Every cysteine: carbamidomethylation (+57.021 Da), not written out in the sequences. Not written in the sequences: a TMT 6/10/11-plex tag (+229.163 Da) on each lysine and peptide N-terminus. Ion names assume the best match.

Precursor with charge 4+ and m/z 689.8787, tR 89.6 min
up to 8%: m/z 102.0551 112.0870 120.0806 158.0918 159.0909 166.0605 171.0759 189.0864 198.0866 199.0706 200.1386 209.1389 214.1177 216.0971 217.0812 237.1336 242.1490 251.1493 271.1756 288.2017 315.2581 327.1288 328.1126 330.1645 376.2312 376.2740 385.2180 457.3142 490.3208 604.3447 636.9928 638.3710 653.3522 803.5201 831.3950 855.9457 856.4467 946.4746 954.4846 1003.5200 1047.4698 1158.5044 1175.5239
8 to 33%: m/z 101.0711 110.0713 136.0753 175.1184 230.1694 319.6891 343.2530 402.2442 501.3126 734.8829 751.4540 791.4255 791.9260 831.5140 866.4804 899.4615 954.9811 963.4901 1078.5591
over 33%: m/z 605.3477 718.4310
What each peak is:
175.12: y1+
288.20: y2+
402.24: y3+
501.31: y4+
638.37: y5+
319.69: y5++
751.45: y6+
376.23: y6++
866.48: y7+
1078.56: y9+
653.35: y11++
734.88: y12++
791.43: y13++
855.95: y14++
899.46: y15++
963.49: y16++
343.25: b1+
490.32: b2+
605.35: b3+
718.43: b4+
831.51: b5+
1003.52: b15++
158.09: y1-NH3+
271.18: y2-NH3+
385.22: y3-NH3+
954.48: y16-H2O++
954.98: y16-NH3++
315.26: a1+
803.52: a5+
189.09: internal SE-CO
198.09: internal QS-H2O
199.07: internal SE-H2O
209.14: internal HV-CO
214.12: internal VN
216.10: internal QS
217.08: internal SE
237.13: internal HV
242.15: internal IQ
251.15: internal IH
328.11: internal PDD
330.16: internal SEL
101.07: imm(Q)
102.06: imm(E)
110.07: imm(H)
112.09: imm(R-NH3)
120.08: imm(F)
136.08: imm(Y)
230.17: intact tag
791.93: y13++ isotope
856.45: y14++ isotope
Peptide: LFDLIQSELYARPDDIHVNIR
Estimated probability: 99%
Modified residues: only the fixed ones | Molecular formula: C122[13C]4H199N32[15N]O36 | Precursor mass error: -0.1 ppm | Bonds covered: 18 of 20 | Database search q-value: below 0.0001 | Protein: E3 SUMO-protein ligase RanBP2 (Ranbp2, Q9ERU9) | Protein positions: 150-170 | Organism: Mus musculus | Measured neutral mass: 2755.486 Da

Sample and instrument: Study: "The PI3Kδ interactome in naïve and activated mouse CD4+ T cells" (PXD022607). The material is from Mus musculus. Conditions of this sample: material: CD4+ T cell blasts; extract: streptavidin affinity purification; mixed: p110δ-AviTag vs control pull-down, unstimulated vs TCR-stimulated. Proteins were digested with trypsin. Precursors were fragmented using HCD; instrument: Q Exactive Plus.